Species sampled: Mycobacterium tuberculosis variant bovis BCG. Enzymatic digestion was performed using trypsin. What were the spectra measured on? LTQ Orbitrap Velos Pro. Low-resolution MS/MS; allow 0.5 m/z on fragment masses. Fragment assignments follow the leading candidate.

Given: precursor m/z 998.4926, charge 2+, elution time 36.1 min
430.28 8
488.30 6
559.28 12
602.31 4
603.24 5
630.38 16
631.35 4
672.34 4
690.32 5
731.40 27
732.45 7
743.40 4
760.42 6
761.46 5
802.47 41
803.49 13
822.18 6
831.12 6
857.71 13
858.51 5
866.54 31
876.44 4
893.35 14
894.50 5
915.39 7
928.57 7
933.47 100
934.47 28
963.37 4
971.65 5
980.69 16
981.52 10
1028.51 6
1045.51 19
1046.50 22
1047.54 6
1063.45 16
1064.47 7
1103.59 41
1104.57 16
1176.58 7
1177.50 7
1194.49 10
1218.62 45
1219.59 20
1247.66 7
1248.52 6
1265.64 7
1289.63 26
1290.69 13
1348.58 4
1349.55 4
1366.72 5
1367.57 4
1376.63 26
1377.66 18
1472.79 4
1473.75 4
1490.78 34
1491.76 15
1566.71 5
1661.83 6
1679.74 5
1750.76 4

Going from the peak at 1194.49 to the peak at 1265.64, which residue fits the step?
The gap is 71.15, which matches alanine (A), residue mass 71.04.

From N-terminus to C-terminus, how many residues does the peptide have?
Peptide length = 20 residues.

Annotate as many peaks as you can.
430.28  y4+
488.30  b5-H2O+
559.28  y5+
602.31  b6-H2O+
603.24  b6-NH3+
630.38  y6+
631.35  y6+ M+1
690.32  b7-NH3+
731.40  y7+
732.45  y7+ M+1
760.42  b8-H2O+
802.47  y8+
803.49  y8+ M+1
831.12  y17++
857.71  y18-H2O++
866.54  y18++
876.44  b9-NH3+
893.35  b9+
894.50  b9+ M+1
915.39  y9-H2O+
933.47  y9+
934.47  y9+ M+1
1028.51  y10-H2O+
1045.51  b11-H2O+
1046.50  y10+ or b11-NH3+
1063.45  b11+
1064.47  b11+ M+1
1103.59  y11+
1104.57  y11+ M+1
1176.58  b12-H2O+
1194.49  b12+
1218.62  y12+
1219.59  y12+ M+1
1247.66  b13-H2O+
1265.64  b13+
1289.63  y13+
1290.69  y13+ M+1
1348.58  b14-H2O+
1349.55  b14-NH3+
1366.72  b14+
1367.57  b14+ M+1
1376.63  y14+
1377.66  y14+ M+1
1472.79  y15-H2O+
1490.78  y15+
1491.76  y15+ M+1
1566.71  b16+
1661.83  b17-H2O+
1679.74  b17+
1750.76  b18+

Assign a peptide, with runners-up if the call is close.
TYAGLNSADGIMATAELAAR - almost certain

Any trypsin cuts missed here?
None.

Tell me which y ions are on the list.
y4, y5, y6, y7, y8, y9, y11, y12, y13, y14, y15, y17 and y18.

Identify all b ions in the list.
b9, b11, b12, b13, b14, b16, b17 and b18.

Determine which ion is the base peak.
m/z 933.47 is identified as y9+, representing the last 9 residues (MATAELAAR), charge 1+.